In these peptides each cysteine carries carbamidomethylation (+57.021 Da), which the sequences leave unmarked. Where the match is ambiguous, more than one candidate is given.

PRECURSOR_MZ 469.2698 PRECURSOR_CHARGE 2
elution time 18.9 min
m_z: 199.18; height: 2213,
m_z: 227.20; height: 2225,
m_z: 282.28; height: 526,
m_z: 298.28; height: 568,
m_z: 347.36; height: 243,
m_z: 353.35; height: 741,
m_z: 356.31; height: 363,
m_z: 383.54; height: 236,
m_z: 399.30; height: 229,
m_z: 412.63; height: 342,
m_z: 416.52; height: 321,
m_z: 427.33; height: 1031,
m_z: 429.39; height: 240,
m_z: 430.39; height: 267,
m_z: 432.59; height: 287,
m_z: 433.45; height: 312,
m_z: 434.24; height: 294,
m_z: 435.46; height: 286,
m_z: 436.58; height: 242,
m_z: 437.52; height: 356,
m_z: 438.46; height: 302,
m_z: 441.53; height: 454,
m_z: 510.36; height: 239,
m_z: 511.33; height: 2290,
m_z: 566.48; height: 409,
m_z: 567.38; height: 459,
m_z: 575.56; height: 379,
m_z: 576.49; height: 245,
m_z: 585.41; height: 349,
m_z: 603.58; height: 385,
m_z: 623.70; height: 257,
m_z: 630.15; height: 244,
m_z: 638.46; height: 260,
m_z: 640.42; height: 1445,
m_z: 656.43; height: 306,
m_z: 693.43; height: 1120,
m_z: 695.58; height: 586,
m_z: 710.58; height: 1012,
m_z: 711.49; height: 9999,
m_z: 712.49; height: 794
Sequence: LIAEGTAPR[+10.0083]
Conf.: 0.99
Modified residues: a heavy SILAC label on R9 | Formula: C34[13C]6H70N8[15N]4O13 | Cleavages seen: 5 of 8 | Protein's organism: Mus musculus
Fragment annotation: 199.18 a2+, 227.20 b2+, 282.28 y2+, 298.28 b3+, 353.35 y3+, 399.30 a4+, 427.33 b4+, 511.33 y5+, 567.38 b6-H2O+, 585.41 b6+, 638.46 b7-H2O+, 640.42 y6+, 656.43 b7+, 693.43 y7-H2O+, 711.49 y7+, 712.49 y7+ iso1

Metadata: This sample is of Mus musculus origin. Recorded for this sample: material: embryonic stem cells; silac mix: empty vector IP (light) vs Tet1 FLAG IP (heavy). Digestion: trypsin. MS2 spectra: CID, acquired on LTQ Orbitrap Velos. Fragment m/z values are accurate only to about 0.5.